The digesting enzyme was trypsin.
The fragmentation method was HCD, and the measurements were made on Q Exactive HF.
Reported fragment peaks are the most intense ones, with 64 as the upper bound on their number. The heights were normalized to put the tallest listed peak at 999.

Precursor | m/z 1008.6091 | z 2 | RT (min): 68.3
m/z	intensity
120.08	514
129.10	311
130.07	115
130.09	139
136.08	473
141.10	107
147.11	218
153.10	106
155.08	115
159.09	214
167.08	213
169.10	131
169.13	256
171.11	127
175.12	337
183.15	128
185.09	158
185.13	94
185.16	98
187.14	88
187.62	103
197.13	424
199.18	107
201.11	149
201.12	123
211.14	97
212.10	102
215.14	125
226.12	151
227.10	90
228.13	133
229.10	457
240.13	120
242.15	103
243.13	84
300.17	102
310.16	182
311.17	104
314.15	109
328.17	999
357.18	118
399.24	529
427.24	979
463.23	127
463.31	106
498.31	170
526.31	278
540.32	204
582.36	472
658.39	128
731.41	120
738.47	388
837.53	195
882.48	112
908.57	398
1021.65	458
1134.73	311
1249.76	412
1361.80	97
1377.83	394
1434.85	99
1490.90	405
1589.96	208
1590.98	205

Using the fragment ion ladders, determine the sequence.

At charge 2+, a precursor m/z of 1008.6091 gives a neutral mass of 2015.204 Da.

Take water plus a proton (19.018) as the start and read the y series from the C-terminus:
y1 147.11: +128.09 = K
y? 582.36: +435.25 = residues left unassigned
y? 738.47: +156.11 = R
y? 837.53: +99.06 = V
y? 908.57: +71.04 = A
y? 1021.65: +113.08 = L/I
y? 1134.73: +113.08 = L/I
y? 1249.76: +115.03 = D
y? 1377.83: +128.07 = Q
y? 1490.90: +113.07 = L/I
y? 1589.96: +99.06 = V
Remaining mass between the last y ion and MH+: 426.25 = residues left unassigned

We read the b series from the N-terminus, starting from a proton (1.007):
b2 197.13: +196.12 = possibly P + V (order not shown)
b3 328.17: +131.04 = M
b4 427.24: +99.07 = V
b5 526.31: +99.07 = V
b? 882.48: +356.17 = residues left unassigned
b? 1434.85: +552.37 = residues left unassigned

These singly charged ions give only part of the sequence: [196.12]MVVLQDLLAVR[435.25]K. Each L may be isoleucine.

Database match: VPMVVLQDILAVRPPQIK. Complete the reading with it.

The gap of 196.12 is VP, calculated 196.121.
The gap of 435.25 is PPQI, calculated 435.248.
Peptide mass: 2015.197 Da (calculated).

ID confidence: 0.99
Peak labels:
* 147.11 = y1 +K
* 582.36 = y5
* 738.47 = y6 +R
* 837.53 = y7 +V
* 908.57 = y8 +A
* 1021.65 = y9 +L
* 1134.73 = y10 +I
* 1249.76 = y11 +D
* 1377.83 = y12 +Q
* 1490.90 = y13 +L
* 1589.96 = y14 +V
* 197.13 = b2 +VP
* 328.17 = b3 +M
* 427.24 = b4 +V
* 526.31 = b5 +V
* 882.48 = b8 +LQD
* 1434.85 = b13
* 129.10 = y1-H2O
* 130.09 = y1-NH3
* 310.16 = b3-H2O
* 169.13 = a2
* 300.17 = a3
* 399.24 = a4
* 498.31 = a5
* 171.11 = internal AV
* 185.13 = internal LA
* 201.11 = internal PM-CO
* 226.12 = internal PQ
* 229.10 = internal PM
* 242.15 = internal LQ
* 357.18 = internal LQD
* 540.32 = internal PMVVL